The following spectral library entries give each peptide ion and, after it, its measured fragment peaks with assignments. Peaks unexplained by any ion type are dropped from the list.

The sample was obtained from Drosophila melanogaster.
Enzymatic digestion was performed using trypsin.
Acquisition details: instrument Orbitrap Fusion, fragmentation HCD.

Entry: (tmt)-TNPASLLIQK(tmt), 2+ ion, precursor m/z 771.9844
212.103,3 <int(NP)>
230.170,100 <tag ion>
303.222,8 <a1>
331.217,24 <b1>
369.212,3 <int(PASL)>
376.275,43 <y1>
417.265,9 <a2>
427.249,4 <b2-H2O>
445.260,29 <b2>
482.296,4 <int(PASLL)>
487.307,6 <y2-NH3>
504.333,24 <y2>
542.312,3 <b3>
585.355,5 <a4>
595.344,3 <b4-H2O>
613.349,9 <b4>
617.417,18 <y3>
672.386,3 <a5>
682.371,4 <b5-H2O>
700.381,17 <b5>
730.501,14 <y4>
762.978,4 <prec-H2O^2+>
763.475,5 <prec-NH3^2+>
763.971,6 <prec-NH3^2+ 13C>
785.470,5 <a6>
795.455,5 <b6-H2O>
813.465,18 <b6>
843.586,6 <y5>
926.549,19 <b7>
930.616,9 <y6>
1001.653,3 <y7>
1039.632,9 <b8>
1098.706,13 <y8>
1099.709,15 <y8 13C>
1167.687,3 <b9>
1168.693,4 <b9 13C>
1212.750,3 <y9>
Estimated confidence: 99%